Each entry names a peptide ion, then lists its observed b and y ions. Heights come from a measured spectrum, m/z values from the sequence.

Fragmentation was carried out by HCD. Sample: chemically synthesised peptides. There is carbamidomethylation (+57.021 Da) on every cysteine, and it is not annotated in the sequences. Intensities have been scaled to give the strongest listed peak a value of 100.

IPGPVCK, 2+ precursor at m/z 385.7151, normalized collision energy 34
[147.113,18] (y1+)
[211.144,10] (b2+)
[252.136,23] (y4++)
[280.647,2] (y5++)
[307.143,81] (y2+)
[329.173,79] (y6++)
[406.212,7] (y3+)
[503.265,52] (y4+)
[560.286,100] (y5+)
[657.339,47] (y6+)

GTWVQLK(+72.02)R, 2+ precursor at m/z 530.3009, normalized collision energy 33
[159.076,5] (b2+)
[175.119,14] (y1+)
[308.692,1] (y4++)
[345.156,10] (b3+)
[375.235,13] (y2+)
[444.224,2] (b4+)
[451.266,2] (y6++)
[488.319,27] (y3+)
[616.378,100] (y4+)
[715.446,79] (y5+)
[901.525,24] (y6+)

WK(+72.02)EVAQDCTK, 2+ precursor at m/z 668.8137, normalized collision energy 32
[147.113,29] (y1+)
[248.160,22] (y2+)
[343.679,2] (b5++)
[387.203,100] (b2+)
[407.708,4] (b6++)
[465.222,2] (b7++)
[516.245,62] (b3+)
[523.218,2] (y4+)
[575.774,1] (y9++)
[595.761,5] (b9++)
[615.314,11] (b4+)
[686.351,4] (b5+)
[722.314,1] (y6+)
[814.409,4] (b6+)
[821.382,2] (y7+)
[929.436,2] (b7+)
[1190.515,6] (b9+)

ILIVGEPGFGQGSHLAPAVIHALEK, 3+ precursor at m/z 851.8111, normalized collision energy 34
[147.113,13] (y1+)
[227.175,100] (b2+)
[340.259,19] (b3+)
[460.277,15] (y4+)
[597.336,18] (y5+)
[965.021,67] (y19++)
[977.578,25] (y9+)
[1048.615,17] (y10+)
[1058.053,17] (y21++)
[1107.587,12] (y22++)
[1442.811,13] (y14+)

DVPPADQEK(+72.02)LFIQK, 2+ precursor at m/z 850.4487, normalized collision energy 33
[147.113,17] (y1+)
[215.103,6] (b2+)
[275.171,13] (y2+)
[312.155,5] (b3+)
[388.255,12] (y3+)
[489.287,4] (y7++)
[535.324,10] (y4+)
[694.875,20] (y11++)
[743.401,100] (y12++)
[848.524,6] (y6+)
[1220.652,5] (y9+)
[1291.689,6] (y10+)
[1388.742,16] (y11+)

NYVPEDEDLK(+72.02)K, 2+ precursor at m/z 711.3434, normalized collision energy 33
[147.113,6] (y1+)
[278.114,50] (b2+)
[347.229,14] (y2+)
[377.182,47] (b3+)
[460.313,10] (y3+)
[523.256,19] (y8++)
[572.790,1] (y9++)
[575.340,8] (y4+)
[704.383,7] (y5+)
[819.409,10] (y6+)
[948.452,7] (y7+)
[1045.505,100] (y8+)
[1144.573,10] (y9+)
[1275.574,3] (b10+)

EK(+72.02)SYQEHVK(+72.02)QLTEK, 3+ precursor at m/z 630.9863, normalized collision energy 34
[147.113,34] (y1+)
[276.155,18] (y2+)
[330.166,13] (b2+)
[377.203,32] (y3+)
[417.198,4] (b3+)
[490.287,14] (y4+)
[527.798,23] (y8++)
[592.320,9] (y9++)
[618.346,13] (y5+)
[656.349,15] (y10++)
[737.880,35] (y11++)
[781.396,100] (y12++)
[818.462,44] (y6+)
[881.455,5] (y13++)
[917.530,31] (y7+)
[1054.589,26] (y8+)
[1073.490,10] (b8+)
[1183.632,14] (y9+)
[1311.690,6] (y10+)

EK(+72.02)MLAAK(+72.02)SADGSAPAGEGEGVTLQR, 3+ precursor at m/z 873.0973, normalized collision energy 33
[175.119,16] (y1+)
[303.178,5] (y2+)
[330.166,9] (b2+)
[416.262,6] (y3+)
[458.744,5] (b7++)
[461.206,7] (b3+)
[517.309,18] (y4+)
[574.291,6] (b4+)
[607.312,26] (y12++)
[645.328,10] (b5+)
[673.399,18] (y6+)
[716.365,13] (b6+)
[802.442,5] (y7+)
[859.463,26] (y8+)
[916.481,10] (b7+)
[988.506,6] (y9+)
[1045.527,34] (y10+)
[1116.564,17] (y11+)
[1144.563,3] (y23++)
[1213.617,100] (y12+)
[1284.654,6] (y13+)
[1428.708,5] (y15+)